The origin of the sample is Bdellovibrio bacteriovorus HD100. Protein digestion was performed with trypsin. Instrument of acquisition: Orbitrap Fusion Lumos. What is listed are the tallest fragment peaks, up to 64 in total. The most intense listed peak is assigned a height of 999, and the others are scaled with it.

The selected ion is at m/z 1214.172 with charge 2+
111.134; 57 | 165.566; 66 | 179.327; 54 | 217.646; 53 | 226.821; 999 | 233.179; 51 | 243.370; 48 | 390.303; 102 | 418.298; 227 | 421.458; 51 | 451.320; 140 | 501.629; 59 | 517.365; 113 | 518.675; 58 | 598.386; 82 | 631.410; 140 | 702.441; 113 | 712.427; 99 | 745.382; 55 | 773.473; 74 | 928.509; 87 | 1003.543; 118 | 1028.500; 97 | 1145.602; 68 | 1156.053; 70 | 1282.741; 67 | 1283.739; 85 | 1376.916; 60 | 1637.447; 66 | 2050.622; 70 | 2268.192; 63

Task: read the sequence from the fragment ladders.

Given a precursor m/z of 1214.172 and a charge of 2+, the neutral mass equals 2426.329 Da.

We read the y series from the C-terminus, starting from water plus a proton (19.018):
y1 451.320: +432.302 = K(+304.21)
y2 598.386: +147.066 = F
y3 712.427: +114.041 = N
y5 928.509: +216.082 = possibly C + L/I, or D + T, or E + S
y? 1282.741: +354.232 = an unassigned stretch
From the end of the y ladder to the whole peptide (MH+): 1144.60 = an unassigned stretch

b ladder, starting at 1.007 for a proton, read from the N-terminus:
b1 418.298: +417.291 = L/I with the terminal +304.21
b2 517.365: +99.067 = V
b3 631.410: +114.045 = N
b4 702.441: +71.031 = A
b5 773.473: +71.032 = A
b7 1003.543: +230.070 = a mass that would fit D + D
b9 1145.602: +142.059 = a mass that would fit A + A

That gives [TMTpro]-LVNAA<gap 230.070><gap 142.059><gap 354.232><gap 216.082>NFK[TMTpro]; these steps do not settle the rest. L stands for leucine or isoleucine, which have the same mass.

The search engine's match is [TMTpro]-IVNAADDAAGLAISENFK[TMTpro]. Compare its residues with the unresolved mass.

DD weighs 230.054, for the gap of 230.070.
AA weighs 142.074, for the gap of 142.059.
GLAI weighs 354.227, for the gap of 354.232.
SE weighs 216.075, for the gap of 216.082.
Calculated mass 2426.330 Da; observed 2426.329 Da.

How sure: confident, 99%
Fragment ions: y1 = 451.320, y2 = 598.386, y3 = 712.427, y5 = 928.509, y9 = 1282.741, b1 = 418.298, b2 = 517.365, b3 = 631.410, b4 = 702.441, b5 = 773.473, b7 = 1003.543, b9 = 1145.602, a1 = 390.303, y9 isotope = 1283.739